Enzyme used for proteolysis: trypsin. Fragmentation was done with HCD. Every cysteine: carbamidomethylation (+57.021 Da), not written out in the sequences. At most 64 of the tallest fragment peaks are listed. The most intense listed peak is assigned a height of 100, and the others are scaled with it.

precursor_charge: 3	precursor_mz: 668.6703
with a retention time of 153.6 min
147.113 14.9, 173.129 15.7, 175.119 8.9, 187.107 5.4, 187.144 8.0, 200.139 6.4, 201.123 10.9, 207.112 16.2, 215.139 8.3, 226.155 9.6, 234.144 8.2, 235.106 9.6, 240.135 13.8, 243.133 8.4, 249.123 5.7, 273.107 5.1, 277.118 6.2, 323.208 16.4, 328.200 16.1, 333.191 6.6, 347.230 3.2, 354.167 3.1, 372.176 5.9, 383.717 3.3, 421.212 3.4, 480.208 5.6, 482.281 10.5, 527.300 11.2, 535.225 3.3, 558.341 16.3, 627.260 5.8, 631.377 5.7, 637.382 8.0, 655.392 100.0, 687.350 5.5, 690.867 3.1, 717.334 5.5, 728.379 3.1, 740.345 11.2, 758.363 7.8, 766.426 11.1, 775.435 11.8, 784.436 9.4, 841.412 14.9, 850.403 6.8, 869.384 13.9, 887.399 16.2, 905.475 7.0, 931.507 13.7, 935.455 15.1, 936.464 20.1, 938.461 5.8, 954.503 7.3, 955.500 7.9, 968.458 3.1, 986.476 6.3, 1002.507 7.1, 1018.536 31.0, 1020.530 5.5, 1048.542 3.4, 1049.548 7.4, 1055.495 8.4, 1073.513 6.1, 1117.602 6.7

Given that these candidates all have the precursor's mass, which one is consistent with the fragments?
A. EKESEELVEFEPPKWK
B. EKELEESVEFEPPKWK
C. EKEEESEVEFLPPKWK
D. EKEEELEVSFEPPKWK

(D)
The counts of b and y ions that match are 8 for A, 9 for B, 5 for C and 12 for D.

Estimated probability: 0.99
Ion assignments:
147.11  y1
187.11  internal VS
207.11  internal SF-CO
215.14  internal EL-CO
226.16  internal PK
235.11  internal SF
240.14  b2-H2O
243.13  internal EL
249.12  internal FE-CO
277.12  internal FE
323.21  internal PPK
328.20  y5^2
333.19  y2
354.17  internal EEL-H2O
372.18  internal EEL
383.72  y6-H2O^2
558.34  y4
627.26  b5-H2O
655.39  y5
740.35  b6-H2O
758.36  b6
766.43  y6-H2O
784.44  y6
869.38  b7-H2O
887.40  b7
931.51  y7
968.46  b8-H2O
986.48  b8
1002.51  parent^2
1018.54  y8
1055.50  b9-H2O
1117.60  y9